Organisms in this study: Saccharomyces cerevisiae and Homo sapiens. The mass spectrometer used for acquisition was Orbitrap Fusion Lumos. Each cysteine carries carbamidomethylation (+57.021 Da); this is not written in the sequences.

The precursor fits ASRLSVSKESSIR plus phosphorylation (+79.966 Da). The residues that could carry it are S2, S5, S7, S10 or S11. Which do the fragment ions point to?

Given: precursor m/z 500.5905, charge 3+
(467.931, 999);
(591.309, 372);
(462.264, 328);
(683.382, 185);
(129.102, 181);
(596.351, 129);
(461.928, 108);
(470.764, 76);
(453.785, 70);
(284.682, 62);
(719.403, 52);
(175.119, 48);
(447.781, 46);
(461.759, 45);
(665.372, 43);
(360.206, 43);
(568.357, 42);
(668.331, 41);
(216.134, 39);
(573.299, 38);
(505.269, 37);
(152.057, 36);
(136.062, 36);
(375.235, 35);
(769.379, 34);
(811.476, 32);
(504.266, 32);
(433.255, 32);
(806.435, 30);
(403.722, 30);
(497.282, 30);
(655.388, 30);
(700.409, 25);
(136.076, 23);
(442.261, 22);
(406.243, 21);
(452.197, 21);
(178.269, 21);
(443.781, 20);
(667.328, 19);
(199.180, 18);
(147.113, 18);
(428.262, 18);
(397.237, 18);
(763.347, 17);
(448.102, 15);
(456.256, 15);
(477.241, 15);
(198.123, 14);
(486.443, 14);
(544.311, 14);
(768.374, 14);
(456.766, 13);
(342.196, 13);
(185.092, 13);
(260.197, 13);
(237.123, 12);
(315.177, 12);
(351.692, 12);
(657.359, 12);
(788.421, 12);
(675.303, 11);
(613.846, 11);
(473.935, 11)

The ions y7++ at 403.722 and y7 at 806.435 fit S5 and not S7. The assignment to S5 agrees with b3 at 315.177 and b4 at 428.262, while the assignment to S2 does not. Judged by y4 at 462.264, y5 at 591.309 and y6 at 719.403, the fit is to S5 and not to S10. The location is S5: ASRLS(ph)VSKESSIR.

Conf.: almost certain
Fragment ions: 467.931 precursor-H3PO4+++; 591.309 y5; 462.264 y4; 683.382 b7-H3PO4; 596.351 b6-H3PO4; 470.764 b9-H3PO4++; 719.403 y6; 175.119 y1; 360.206 y6++; 216.134 SK internal; 573.299 y5-H2O; 375.235 y3; 811.476 b8-H3PO4; 806.435 y7; 403.722 y7++; 497.282 b5-H3PO4; 406.243 b8-H3PO4++; 428.262 b4; 763.347 b7-H2O; 198.123 SK-H2O internal; 544.311 y10-H3PO4++; 342.196 b7-H3PO4++; 315.177 b3; 351.692 y6-NH3++; 788.421 y7-H2O